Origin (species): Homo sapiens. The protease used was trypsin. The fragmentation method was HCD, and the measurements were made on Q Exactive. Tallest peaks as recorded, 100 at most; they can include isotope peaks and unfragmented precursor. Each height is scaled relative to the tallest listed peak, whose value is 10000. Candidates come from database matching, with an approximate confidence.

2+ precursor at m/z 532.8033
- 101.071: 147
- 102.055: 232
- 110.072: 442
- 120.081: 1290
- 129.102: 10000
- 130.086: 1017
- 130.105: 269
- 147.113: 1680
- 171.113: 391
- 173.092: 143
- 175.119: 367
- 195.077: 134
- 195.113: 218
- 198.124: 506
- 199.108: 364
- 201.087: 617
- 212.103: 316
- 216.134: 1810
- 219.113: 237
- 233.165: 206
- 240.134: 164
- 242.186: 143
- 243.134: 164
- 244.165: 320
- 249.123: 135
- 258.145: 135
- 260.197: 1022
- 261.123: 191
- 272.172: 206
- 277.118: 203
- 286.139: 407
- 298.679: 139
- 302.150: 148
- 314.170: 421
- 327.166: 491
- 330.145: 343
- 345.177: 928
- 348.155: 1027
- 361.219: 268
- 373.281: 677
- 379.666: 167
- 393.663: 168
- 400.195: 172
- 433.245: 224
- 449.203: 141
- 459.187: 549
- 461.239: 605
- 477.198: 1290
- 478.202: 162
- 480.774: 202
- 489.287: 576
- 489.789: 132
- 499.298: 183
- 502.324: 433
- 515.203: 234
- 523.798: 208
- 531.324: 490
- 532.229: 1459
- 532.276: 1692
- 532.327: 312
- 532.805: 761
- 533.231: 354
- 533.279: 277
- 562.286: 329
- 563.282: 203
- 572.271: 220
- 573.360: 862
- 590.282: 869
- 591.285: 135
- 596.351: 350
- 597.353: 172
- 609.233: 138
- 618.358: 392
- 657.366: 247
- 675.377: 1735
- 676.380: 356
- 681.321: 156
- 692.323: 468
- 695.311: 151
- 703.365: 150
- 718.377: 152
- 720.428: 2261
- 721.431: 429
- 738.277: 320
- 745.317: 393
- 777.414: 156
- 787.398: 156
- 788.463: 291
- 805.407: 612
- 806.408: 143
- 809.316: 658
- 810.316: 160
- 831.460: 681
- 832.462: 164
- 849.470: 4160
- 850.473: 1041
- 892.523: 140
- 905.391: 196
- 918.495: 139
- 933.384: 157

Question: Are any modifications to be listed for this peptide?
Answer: Modifications to report: none.

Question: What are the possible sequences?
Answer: SKYSPELLK
Chance of being right: 99%

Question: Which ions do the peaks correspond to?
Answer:
imm E 102.055
y(1)-H2O 129.102
y(1)-NH3 130.086
y(1)-H2O M+1 130.105
y(1) 147.113
b(2)-H2O 198.124
b(2)-NH3 199.108
b(2) 216.134
y(2)-H2O 242.186
y(2) 260.197
internal-YSP-H2O 330.145
internal-YSP 348.155
y(3) 373.281
b(4)-NH3 449.203
internal-YSPE 477.198
internal-YSPE M+1 478.202
y(8)-NH3^2 480.774
y(8)^2 489.287
y(8)^2 M+1 489.789
y(4) 502.324
prec-H2O^2 523.798
prec^2 532.805
b(5) 563.282
b(6) 692.323
a(7) 777.414
b(7)-H2O 787.398
b(7) 805.407
b(7) M+1 806.408
y(7)-H2O 831.460
y(7)-H2O M+1 832.462
y(7) 849.470
y(7) M+1 850.473
b(8) 918.495
Probable second peptide in the scan: KM[Oxidation]M[Oxidation]ADEALGSGLVSR (3+), giving y(1) 175.119, y(3) 361.219, y(5) 531.324, b(5) 609.233, y(6) 618.358, y(7) 675.377, b(6) 738.277, y(8) 788.463, b(7) 809.316